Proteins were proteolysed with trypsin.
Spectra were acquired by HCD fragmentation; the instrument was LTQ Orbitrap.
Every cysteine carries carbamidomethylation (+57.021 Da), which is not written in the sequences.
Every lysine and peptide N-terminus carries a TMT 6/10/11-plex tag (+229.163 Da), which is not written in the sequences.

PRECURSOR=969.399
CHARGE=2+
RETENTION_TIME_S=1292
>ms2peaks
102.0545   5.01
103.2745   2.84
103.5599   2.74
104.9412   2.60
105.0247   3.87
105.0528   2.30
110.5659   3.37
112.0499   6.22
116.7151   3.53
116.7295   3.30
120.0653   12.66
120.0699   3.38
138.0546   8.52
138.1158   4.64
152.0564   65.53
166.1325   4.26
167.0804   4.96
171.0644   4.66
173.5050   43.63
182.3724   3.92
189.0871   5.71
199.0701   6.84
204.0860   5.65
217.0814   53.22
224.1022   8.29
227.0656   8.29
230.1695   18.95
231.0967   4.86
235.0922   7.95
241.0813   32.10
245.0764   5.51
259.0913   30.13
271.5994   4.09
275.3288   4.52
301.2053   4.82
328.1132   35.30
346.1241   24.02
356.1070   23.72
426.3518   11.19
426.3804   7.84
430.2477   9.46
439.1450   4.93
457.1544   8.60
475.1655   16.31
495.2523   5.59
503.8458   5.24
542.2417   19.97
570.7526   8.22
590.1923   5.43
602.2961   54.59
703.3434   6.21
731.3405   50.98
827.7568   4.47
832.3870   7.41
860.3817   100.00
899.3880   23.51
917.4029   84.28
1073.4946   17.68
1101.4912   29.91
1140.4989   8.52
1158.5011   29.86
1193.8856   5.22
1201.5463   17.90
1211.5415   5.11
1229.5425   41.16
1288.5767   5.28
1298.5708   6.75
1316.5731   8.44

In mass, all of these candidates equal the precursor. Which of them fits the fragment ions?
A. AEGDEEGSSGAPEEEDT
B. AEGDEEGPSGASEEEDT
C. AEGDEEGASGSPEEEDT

B = AEGDEEGPSGASEEEDT. In terms of matched b and y ions, the counts are 9 for A, 12 for B and 9 for C.

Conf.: very high
Peak labels: 102.05 y1-H2O, 120.07 y1, 217.08 y2-H2O, 227.07 int. DE-H2O, 230.17 tag ion, 231.10 int. EE-CO, 235.09 y2, 241.08 int. EE-H2O, 245.08 int. DE, 259.09 int. EE, 301.21 b1, 346.12 y3-H2O, 430.25 b2, 475.17 y4-H2O, 602.30 b4, 703.34 a5, 731.34 b5, 832.39 a6, 860.38 b6, 899.39 b7-H2O, 917.40 b7, 1073.49 a9, 1101.49 b9, 1140.50 b10-H2O, 1158.50 b10, 1201.55 a11, 1211.54 b11-H2O, 1229.54 b11, 1288.58 a12, 1298.57 b12-H2O, 1316.57 b12